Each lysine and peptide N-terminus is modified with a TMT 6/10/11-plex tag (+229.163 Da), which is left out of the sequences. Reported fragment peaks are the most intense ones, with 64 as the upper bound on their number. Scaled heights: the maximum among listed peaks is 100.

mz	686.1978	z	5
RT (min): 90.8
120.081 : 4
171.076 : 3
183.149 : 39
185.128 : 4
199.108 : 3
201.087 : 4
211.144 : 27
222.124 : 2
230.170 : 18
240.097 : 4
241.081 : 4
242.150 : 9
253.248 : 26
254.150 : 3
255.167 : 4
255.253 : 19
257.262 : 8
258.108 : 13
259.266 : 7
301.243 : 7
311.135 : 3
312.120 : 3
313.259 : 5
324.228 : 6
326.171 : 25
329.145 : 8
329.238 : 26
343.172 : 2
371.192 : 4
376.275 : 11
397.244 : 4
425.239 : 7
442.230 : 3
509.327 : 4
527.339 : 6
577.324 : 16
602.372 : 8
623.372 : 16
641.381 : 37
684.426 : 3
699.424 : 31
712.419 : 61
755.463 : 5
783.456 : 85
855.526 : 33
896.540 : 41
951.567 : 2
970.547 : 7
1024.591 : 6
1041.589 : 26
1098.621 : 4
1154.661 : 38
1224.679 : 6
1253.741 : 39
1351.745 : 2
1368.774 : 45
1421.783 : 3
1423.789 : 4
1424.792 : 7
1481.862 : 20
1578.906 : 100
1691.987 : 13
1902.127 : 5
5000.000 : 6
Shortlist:
#1 VPTNAALQEALSTPILPLDVLADRPPEK (prob. 99%)
Modifications: only the fixed ones
Formula: C149[13C]8H262N36[15N]2O46
Calculated mass: 3425.9540 Da
Intensity explained: 84%
Bond coverage: 21 of 27
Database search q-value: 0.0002
Source protein: Translocon-associated protein subunit beta (KIW84_033159, A0A9D4XV76)
Protein positions: 138-165
Stretches of unproven order: P2-T3, E9-A10, L11-S12, P14-I15, V20-L21, P26-E27
Fragment assignments: 376.275 y1, 602.372 y3, 699.424 y4, 855.526 y5, 970.547 y6, 1041.589 y7, 1253.741 y9, 1368.774 y10, 1481.862 y11, 1578.906 y12, 1691.987 y13, 1902.127 y15, 951.567 y15²⁺, 329.238 b1, 527.339 b3, 641.381 b4, 712.419 b5, 783.456 b6, 896.540 b7, 1024.591 b8, 1224.679 b10, 1424.792 b12, 1351.745 y10-NH3, 509.327 b3-H2O, 623.372 b4-H2O, 301.243 a1, 684.426 a5, 755.463 a6, 183.149 internal PI-CO, 185.128 internal AL, 199.108 internal PT, 201.087 internal EA, 211.144 internal PI, 240.097 internal QE-H2O, 242.150 internal LQ, 258.108 internal QE, 311.135 internal QEA-H2O, 324.228 internal PIL, 326.171 internal PLD, 329.145 internal QEA, 343.172 internal ADR, 371.192 internal LQE, 425.239 internal PLDV, 442.230 internal ALQE, 230.170 whole tag

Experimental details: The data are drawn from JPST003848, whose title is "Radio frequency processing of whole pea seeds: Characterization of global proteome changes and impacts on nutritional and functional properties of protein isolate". Origin (species): Lathyrus oleraceus subsp. oleraceus. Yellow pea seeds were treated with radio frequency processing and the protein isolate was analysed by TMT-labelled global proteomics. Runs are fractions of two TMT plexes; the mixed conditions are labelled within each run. Sample details: material: seed protein isolate. Protease: trypsin. Recorded on Q Exactive.